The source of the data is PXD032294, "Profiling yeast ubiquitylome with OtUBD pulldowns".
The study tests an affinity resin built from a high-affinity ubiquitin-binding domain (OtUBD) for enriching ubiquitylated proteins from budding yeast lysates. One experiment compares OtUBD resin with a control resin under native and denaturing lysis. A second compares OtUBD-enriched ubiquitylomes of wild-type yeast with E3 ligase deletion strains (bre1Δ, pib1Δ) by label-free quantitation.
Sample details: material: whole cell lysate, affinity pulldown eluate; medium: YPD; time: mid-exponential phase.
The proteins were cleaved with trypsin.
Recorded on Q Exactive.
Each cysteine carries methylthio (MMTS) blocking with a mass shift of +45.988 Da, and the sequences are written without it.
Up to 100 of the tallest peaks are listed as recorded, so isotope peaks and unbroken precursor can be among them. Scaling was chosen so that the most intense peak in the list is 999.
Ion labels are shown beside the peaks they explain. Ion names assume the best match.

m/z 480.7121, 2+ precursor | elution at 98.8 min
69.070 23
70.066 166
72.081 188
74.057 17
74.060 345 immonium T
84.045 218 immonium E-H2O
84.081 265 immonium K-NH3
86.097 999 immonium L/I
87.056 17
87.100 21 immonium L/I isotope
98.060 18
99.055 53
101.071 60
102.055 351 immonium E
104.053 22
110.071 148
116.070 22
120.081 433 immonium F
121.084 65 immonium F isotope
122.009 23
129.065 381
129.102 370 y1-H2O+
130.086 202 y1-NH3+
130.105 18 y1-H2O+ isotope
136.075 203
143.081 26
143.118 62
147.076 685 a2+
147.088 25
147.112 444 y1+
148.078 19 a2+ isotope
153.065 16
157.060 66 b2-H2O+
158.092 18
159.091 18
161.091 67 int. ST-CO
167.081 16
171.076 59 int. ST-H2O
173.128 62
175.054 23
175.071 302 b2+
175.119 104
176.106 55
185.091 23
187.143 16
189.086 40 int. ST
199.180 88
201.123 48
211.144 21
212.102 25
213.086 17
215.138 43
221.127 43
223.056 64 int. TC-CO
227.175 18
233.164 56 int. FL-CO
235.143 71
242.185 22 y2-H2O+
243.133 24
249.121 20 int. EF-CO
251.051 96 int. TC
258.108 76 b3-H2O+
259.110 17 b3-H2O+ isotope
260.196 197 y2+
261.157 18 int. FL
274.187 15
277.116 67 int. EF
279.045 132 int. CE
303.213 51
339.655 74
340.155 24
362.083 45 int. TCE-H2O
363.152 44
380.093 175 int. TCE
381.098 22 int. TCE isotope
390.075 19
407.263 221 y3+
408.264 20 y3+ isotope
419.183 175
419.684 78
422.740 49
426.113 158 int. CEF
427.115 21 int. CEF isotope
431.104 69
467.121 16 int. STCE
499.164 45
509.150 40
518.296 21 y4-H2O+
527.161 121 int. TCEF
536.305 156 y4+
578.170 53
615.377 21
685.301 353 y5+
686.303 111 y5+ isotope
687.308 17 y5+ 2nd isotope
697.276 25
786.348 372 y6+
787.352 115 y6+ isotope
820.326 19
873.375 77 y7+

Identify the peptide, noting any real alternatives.
SSTCEFLK
Estimated confidence: 0.99
Not ruled out: nothing close

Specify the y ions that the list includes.
y1, y2, y3, y4, y5, y6 and y7.

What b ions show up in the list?
b2.